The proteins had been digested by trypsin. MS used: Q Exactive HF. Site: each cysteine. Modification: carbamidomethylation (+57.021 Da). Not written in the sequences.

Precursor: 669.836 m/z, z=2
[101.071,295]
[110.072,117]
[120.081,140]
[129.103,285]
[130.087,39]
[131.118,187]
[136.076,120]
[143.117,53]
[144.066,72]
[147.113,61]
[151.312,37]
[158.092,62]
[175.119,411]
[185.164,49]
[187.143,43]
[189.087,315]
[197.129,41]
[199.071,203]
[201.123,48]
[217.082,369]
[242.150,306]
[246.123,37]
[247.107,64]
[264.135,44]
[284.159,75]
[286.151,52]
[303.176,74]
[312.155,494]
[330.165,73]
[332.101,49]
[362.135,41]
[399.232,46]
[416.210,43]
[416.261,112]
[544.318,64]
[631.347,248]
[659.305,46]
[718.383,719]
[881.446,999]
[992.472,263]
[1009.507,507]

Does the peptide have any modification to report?
Negative.

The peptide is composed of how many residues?
The peptide has 11 residues.

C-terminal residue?
The residue is arginine (R).

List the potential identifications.
  DTIQYSSQLQR: firm

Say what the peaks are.
* 101.071 = imm(Q)
* 136.076 = imm(Y)
* 158.092 = y1-17
* 175.119 = y1
* 189.087 = a2
* 199.071 = b2-18
* 217.082 = b2
* 242.150 = internal IQ
* 286.151 = y2-17
* 303.176 = y2
* 312.155 = b3-18
* 330.165 = b3
* 399.232 = y3-17
* 416.210 = internal SSQL
* 416.261 = y3
* 544.318 = y4
* 631.347 = y5
* 718.383 = y6
* 881.446 = y7
* 992.472 = y8-17
* 1009.507 = y8

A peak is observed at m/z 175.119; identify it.
At m/z 175.119: y1, corresponding to the last residue (R), charge 1+.

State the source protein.
FAD-binding domain-containing protein (LOC100787671, I1J9R9), residues 154 to 164.

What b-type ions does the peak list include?
b2 and b3.

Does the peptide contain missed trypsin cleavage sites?
Zero missed sites.